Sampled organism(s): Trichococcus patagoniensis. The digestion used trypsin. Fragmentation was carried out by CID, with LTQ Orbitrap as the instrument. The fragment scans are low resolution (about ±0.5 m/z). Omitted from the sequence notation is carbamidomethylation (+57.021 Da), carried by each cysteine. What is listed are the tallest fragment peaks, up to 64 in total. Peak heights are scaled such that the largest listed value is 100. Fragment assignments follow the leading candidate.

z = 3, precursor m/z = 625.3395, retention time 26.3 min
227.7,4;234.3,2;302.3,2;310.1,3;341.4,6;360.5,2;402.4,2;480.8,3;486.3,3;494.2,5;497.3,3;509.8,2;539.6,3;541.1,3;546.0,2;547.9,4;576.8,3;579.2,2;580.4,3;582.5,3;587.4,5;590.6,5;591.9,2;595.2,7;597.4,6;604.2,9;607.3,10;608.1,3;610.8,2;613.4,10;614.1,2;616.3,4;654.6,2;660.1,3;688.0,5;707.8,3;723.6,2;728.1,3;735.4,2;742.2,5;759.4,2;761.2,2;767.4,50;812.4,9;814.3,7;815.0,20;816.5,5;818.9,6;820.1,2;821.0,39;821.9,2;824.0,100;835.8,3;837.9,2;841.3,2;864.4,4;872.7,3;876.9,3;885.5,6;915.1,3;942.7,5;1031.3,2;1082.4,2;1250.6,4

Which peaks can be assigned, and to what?
m/z 486.3: y4+
m/z 767.4: y13++
m/z 824.0: y14++
m/z 821.0: b14++
m/z 864.4: b15++
m/z 616.3: y5-NH3+
m/z 815.0: y14-H2O++
m/z 812.4: b14-NH3++ or b14-H2O++

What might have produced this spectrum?
NLLSQQGIMKKFHDSK [secure]

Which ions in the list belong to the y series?
y4, y13 and y14.

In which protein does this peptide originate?
Small ribosomal subunit protein bS16 (rpsP, A0A2T5IAE5), residues 72 to 87.